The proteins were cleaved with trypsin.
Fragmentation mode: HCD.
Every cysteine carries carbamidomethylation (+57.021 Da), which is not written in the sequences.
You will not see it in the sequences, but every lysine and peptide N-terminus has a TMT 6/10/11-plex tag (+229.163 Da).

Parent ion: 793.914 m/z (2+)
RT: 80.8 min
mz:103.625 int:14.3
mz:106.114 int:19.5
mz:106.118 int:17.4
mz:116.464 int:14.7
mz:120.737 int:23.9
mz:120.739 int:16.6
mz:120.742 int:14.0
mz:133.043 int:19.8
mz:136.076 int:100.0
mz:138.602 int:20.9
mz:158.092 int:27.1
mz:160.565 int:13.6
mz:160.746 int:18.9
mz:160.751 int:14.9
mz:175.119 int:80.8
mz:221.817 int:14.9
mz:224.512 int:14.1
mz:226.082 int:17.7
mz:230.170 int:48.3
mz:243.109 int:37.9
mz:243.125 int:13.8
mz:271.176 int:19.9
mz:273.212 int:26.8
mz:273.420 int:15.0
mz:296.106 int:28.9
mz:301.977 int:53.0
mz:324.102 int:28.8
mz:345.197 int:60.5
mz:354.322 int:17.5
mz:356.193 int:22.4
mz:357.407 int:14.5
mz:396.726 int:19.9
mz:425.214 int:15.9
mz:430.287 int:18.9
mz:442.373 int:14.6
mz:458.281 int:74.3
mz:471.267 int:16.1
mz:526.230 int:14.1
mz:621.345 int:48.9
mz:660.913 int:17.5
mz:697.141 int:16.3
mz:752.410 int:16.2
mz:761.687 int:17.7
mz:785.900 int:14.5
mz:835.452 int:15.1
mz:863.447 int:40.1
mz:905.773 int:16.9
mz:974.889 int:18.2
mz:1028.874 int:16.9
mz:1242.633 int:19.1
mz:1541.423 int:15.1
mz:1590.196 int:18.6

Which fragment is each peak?
y1 175.119, y9 1242.633, b1 345.197, b2 458.281, b3 621.345, b5 863.447, y1-NH3 158.092, y2-NH3 271.176, a2 430.287, a5 835.452, int. NQL 356.193, immonium C(cam) 133.043, immonium Y 136.076, cleaved tag 230.170

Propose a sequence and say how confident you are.
  DLYNQLCYLR [confident, 98%]

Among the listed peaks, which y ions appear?
y1 and y9.

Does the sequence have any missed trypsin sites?
The peptide contains none.